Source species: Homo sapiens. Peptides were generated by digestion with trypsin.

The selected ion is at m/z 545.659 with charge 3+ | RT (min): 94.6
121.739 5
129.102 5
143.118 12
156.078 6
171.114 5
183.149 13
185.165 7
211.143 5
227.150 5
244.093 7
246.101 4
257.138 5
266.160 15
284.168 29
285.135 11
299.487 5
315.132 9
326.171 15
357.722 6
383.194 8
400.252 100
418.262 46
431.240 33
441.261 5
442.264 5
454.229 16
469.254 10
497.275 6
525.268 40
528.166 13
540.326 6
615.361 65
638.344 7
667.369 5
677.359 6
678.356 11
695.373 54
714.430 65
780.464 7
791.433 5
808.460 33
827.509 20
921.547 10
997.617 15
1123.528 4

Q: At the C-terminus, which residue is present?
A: The residue is lysine (K).

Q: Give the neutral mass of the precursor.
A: The neutral mass is 1633.955 Da, from (m/z − 1.00728) × 3.

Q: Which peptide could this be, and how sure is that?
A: PLDQAIGLLVAIFHK - very strong, 99%

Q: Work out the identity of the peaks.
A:
ion	m/z
y_2	284.168
y_3	431.240
y_5	615.361
y_6	714.430
y_6^2	357.722
y_7	827.509
y_9	997.617
b_2	211.143
b_3	326.171
b_4	454.229
b_5	525.268
b_6	638.344
b_7	695.373
b_8	808.460
b_9	921.547
y_1-H2O	129.102
y_2-H2O	266.160
b_7-H2O	677.359
b_7-NH3	678.356
b_8-NH3	791.433
a_2	183.149
a_5	497.275
a_8	780.464
internal IG-CO	143.118
internal IG	171.114
internal DQ	244.093
internal FH-CO	257.138
internal FH	285.135
internal DQA	315.132
internal AIFH	469.254